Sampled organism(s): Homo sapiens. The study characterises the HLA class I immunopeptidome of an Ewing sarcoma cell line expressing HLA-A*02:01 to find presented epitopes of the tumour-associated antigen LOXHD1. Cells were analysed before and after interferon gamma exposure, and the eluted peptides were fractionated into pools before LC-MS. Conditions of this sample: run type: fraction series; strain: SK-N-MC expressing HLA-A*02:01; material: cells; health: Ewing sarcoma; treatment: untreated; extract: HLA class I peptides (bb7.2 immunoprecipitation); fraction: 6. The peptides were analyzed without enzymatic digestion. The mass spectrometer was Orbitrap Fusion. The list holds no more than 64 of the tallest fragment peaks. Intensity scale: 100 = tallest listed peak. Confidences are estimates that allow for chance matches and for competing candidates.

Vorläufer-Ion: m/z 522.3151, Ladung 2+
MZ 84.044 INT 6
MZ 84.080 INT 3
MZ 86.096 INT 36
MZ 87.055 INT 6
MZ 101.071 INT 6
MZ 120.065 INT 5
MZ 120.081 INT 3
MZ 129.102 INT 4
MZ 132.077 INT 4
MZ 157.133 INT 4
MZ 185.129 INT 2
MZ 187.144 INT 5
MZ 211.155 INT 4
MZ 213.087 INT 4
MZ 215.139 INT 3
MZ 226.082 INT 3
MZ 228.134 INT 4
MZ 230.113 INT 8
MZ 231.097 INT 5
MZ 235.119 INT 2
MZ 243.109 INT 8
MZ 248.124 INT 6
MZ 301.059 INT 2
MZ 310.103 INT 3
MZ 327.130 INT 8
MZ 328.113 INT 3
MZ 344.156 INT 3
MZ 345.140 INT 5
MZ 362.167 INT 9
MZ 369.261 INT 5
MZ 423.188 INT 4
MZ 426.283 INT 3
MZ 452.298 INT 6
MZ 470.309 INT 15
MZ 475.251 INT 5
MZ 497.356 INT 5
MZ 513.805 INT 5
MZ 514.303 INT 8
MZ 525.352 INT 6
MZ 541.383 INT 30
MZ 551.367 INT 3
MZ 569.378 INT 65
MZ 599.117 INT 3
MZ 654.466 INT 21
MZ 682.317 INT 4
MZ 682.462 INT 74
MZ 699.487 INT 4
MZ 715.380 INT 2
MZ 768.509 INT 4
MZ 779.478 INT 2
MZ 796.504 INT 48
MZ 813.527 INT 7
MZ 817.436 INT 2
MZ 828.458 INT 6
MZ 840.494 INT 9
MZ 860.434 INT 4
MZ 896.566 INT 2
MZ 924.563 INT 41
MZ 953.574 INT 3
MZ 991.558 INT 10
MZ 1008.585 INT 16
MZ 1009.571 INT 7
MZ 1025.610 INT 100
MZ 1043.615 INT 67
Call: RVLTVINQT
Confidence: 99%
Mods: none; Theoretical neutral mass: 1042.6135 Da; Precursor mass error: +2.1 ppm; Share of listed intensity explained: 67%; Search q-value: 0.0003; Species: Homo sapiens; Precursor neutral mass: 1042.616 Da; Stretches of unproven order: R1-L3
Fragment matches:
ion	m/z
imm(Q-NH3)	84.044
imm(L/I)	86.096
imm(N)	87.055
imm(Q)	101.071
y1	120.065
int(LT-CO)	187.144
int(LT)	215.139
int(IN)	228.134
y2-H2O	230.113
y2-NH3	231.097
int(NQ)	243.109
y2	248.124
y3-H2O	344.156
y3-NH3	345.140
y3	362.167
b3	369.261
b4-H2O	452.298
b4	470.309
y4	475.251
p-NH3++	513.805
a5	541.383
b5-H2O	551.367
b5	569.378
a6	654.466
b6	682.462
a7	768.509
b7-NH3	779.478
b7	796.504
a8	896.566
b8	924.563
p	1043.615